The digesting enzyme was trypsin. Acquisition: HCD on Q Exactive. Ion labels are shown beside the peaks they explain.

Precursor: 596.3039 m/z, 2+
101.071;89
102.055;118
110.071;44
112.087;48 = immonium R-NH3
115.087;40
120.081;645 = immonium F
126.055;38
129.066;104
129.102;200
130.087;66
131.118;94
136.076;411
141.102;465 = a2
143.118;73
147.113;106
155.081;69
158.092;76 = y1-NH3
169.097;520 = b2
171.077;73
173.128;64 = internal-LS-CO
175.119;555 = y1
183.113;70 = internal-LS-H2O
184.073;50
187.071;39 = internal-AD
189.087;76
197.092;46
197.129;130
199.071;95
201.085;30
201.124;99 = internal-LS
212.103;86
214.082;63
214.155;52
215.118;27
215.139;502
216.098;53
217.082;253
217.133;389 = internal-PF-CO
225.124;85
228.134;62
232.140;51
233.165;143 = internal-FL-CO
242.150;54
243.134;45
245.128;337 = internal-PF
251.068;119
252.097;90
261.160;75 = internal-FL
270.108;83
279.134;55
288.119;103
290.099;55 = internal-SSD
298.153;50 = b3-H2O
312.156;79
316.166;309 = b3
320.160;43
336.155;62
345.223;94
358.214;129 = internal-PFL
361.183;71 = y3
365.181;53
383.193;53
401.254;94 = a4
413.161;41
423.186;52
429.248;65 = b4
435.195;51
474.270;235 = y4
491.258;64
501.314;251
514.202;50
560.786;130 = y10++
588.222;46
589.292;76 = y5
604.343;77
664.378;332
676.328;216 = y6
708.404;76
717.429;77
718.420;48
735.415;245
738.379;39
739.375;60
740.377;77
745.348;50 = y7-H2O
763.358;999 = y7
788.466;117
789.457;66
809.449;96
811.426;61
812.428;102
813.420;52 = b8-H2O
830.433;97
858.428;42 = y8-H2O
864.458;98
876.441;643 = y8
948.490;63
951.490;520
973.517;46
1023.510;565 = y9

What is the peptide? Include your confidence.
APFLSSDIADR 99%

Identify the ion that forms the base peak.
You are looking at y7 at m/z 763.358, which corresponds to the last 7 residues (SSDIADR), charge 1+.

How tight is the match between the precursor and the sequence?
Computed m/z 596.3039, giving +0.1 ppm error.

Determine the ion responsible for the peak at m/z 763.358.
The peak at m/z 763.358 comes from y7, that is, the last 7 residues (SSDIADR), charge 1+.